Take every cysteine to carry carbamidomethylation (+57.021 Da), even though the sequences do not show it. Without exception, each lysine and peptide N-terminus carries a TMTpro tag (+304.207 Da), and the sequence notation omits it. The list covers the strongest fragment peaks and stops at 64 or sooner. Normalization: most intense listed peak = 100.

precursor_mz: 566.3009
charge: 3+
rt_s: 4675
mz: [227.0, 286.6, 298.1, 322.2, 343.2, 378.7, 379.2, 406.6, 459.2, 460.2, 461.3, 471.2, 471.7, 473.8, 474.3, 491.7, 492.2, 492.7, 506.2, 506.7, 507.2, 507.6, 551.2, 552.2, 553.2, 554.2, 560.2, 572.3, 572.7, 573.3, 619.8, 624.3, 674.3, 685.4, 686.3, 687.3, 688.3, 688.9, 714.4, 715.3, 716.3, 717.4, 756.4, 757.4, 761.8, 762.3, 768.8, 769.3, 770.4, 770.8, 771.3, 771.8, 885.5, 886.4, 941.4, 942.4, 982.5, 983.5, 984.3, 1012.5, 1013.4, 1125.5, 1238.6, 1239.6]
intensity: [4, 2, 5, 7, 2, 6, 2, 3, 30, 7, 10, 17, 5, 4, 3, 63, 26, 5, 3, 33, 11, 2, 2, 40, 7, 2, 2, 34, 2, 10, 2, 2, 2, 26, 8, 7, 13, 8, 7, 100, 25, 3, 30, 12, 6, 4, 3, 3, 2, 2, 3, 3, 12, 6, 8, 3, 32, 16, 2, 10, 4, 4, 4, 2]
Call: SCYPEALLHFR
Assignment confidence: very high, 99%
Modified residues: only the fixed ones
Chemical formula: C71[13C]7H118N18[15N]2O20S
Precursor mass error: +4.8 ppm
Explained intensity: 79%
Source protein: Legumain (LGMN, G7MZ11)
Location: 377-387
Precursor neutral mass: 1695.881 Da
Order taken from the database: S1-C2
Identified fragments: 322.2 = y(2); 343.2 = y(5)++; 378.7 = y(6)++; 459.2 = y(3); 460.2 = y(3) M+1; 471.2 = b(5)++; 491.7 = y(8)++; 506.7 = b(6)++; 552.2 = b(2); 553.2 = b(2) M+1; 572.3 = y(4); 685.4 = y(5); 686.3 = y(5) M+1; 688.3 = b(9)++; 715.3 = b(3); 716.3 = b(3) M+1; 756.4 = y(6); 757.4 = y(6) M+1; 761.8 = b(10)++; 885.5 = y(7); 886.4 = y(7) M+1; 941.4 = b(5); 942.4 = b(5) M+1; 982.5 = y(8); 983.5 = y(8) M+1; 1012.5 = b(6); 1013.4 = b(6) M+1; 1125.5 = b(7); 1238.6 = b(8); 1239.6 = b(8) M+1

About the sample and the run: Sample from Macaca mulatta. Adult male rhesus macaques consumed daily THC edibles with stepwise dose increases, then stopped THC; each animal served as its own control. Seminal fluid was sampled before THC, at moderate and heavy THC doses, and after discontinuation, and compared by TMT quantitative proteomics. Sample details: run type: fraction series; material: seminal fluid; mixed conditions: pre-THC, moderate THC, heavy THC and post-discontinuation samples plus pooled reference. For digestion, trypsin was used. Acquisition instrument: Orbitrap Fusion. The fragment scans are low resolution (about ±0.5 m/z).